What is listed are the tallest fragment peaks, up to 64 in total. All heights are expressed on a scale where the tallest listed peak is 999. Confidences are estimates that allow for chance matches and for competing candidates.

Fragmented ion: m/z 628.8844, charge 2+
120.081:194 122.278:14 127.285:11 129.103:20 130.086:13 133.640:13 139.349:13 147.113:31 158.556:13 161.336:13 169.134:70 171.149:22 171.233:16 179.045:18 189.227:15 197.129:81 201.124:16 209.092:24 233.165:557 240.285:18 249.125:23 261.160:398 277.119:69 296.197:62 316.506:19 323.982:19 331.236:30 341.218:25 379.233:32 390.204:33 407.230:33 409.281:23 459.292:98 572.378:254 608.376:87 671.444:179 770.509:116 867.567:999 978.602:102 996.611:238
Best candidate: LFEPVVIQALK
Estimated probability: 99%
Calculated mass: 1255.7540 Da
Intensity explained: 92%
Bonds covered: 8 of 10
Precursor neutral mass: 1255.754 Da
Order not shown by the fragments: L1-F2, A9-L10
Annotation: [(120.081, "imm(F)"), (129.103, "y1-H2O"), (130.086, "y1-NH3"), (147.113, "y1"), (169.134, "int(PV-CO)"), (197.129, "int(PV)"), (233.165, "a2"), (249.125, "int(FE-CO)"), (261.160, "b2"), (277.119, "int(FE)"), (296.197, "int(PVV)"), (331.236, "y3"), (341.218, "int(VIQ)"), (390.204, "b3"), (409.281, "int(PVVI)"), (459.292, "y4"), (572.378, "y5"), (608.376, "int(PVVIQA)"), (671.444, "y6"), (770.509, "y7"), (867.567, "y8"), (978.602, "y9-H2O"), (996.611, "y9")]

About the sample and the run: The study covers Spodoptera frugiperda and Trichoplusia ni. The sample: strain: High Five; material: cells; extract: tryptic peptides, high pH reversed-phase prefractionated; method: MaxQuant Andromeda peak list, HCD FTMS. Enzymatic digestion was performed using trypsin. Fragments with a clear isotope pattern were recalculated as singly charged ions.